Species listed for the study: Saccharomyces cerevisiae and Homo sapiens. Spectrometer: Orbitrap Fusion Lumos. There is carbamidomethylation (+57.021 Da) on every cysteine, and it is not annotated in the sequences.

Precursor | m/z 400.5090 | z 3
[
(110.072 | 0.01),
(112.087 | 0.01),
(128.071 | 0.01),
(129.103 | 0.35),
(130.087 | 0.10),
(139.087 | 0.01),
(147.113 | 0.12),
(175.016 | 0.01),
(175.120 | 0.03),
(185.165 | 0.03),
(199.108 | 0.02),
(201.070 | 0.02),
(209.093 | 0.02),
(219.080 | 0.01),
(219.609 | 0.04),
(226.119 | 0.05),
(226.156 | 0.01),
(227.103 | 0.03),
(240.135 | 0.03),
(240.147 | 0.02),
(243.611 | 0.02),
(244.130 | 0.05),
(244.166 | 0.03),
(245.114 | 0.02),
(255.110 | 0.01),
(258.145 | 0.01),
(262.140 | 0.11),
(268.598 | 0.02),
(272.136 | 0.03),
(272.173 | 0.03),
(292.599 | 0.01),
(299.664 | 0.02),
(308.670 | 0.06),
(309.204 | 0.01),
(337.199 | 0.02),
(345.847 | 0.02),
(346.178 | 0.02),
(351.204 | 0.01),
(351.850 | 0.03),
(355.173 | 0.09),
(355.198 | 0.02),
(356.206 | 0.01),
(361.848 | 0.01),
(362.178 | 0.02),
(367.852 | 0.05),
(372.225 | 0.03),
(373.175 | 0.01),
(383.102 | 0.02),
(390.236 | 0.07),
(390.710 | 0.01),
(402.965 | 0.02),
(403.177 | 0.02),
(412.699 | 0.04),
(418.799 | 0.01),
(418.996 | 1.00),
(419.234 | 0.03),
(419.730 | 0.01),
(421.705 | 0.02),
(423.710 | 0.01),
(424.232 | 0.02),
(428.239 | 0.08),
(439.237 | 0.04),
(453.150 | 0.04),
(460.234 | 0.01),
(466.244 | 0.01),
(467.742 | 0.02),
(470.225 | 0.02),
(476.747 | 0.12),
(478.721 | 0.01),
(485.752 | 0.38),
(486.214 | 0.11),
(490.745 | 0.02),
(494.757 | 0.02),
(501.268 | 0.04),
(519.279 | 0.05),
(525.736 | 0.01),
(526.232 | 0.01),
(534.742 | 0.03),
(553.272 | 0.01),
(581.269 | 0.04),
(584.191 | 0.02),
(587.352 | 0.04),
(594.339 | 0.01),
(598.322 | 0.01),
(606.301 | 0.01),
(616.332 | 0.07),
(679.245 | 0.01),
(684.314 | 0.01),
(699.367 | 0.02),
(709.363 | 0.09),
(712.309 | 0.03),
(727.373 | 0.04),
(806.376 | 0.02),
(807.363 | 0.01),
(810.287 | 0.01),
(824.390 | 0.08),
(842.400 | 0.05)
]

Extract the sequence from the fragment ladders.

Converting the precursor at m/z 400.5090 (3+) to neutral mass gives 1198.505 Da.

y-ion ladder, read starting at the C-terminus, from H2O plus a proton (19.018):
y1 147.113: +128.095 = K
y2 262.140: +115.027 = D
y3 390.236: +128.096 = K
y4 519.279: +129.043 = E
y5 616.332: +97.053 = P
How far from the last y ion to MH+? 583.18 = residues not identified by this step

For the b series, read from the N-terminus and start from a proton (1.007):
b 403.177: +402.170 = residues not identified by this step
b 584.191: +181.014 = T(+79.97)
b 810.287: +226.096 = tentatively E + P, order unknown
Gap from the last b ion to MH+ - H2O: 371.21 = residues not identified by this step

So far the sequence reads <gap 402.170>T[+79.9663]PEKDK, with masses in place of the unread parts.

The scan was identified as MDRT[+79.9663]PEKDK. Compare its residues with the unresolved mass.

402.170 Da is MDR, whose residues add up to 402.169.
The whole peptide comes to 1198.505 Da, against 1198.505 measured.

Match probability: 0.99
Peaks accounted for: 112.09 imm. R-NH3, 129.10 y1-H2O, 130.09 y1-NH3, 147.11 y1, 219.08 a2, 243.61 b4-H3PO4^2+, 244.13 y2-H2O, 245.11 y2-NH3, 262.14 y2, 292.60 b4^2+, 299.66 y5-H2O^2+, 308.67 y5^2+, 355.20 internal PEK, 367.85 p-H3PO4^3+, 372.23 y3-H2O, 373.18 internal EKD, 390.24 y3, 403.18 b3, 428.24 y7-H3PO4^2+, 453.15 internal DRT[+79.9663], 470.23 internal PEKD, 485.75 y8-H3PO4^2+, 486.21 b4-H3PO4, 501.27 y4-H2O, 519.28 y4, 525.74 y8-H2O^2+, 526.23 y8-NH3^2+, 534.74 y8^2+, 584.19 b4, 598.32 y5-H2O, 616.33 y5, 699.37 y6-H3PO4, 712.31 b6-H3PO4, 810.29 b6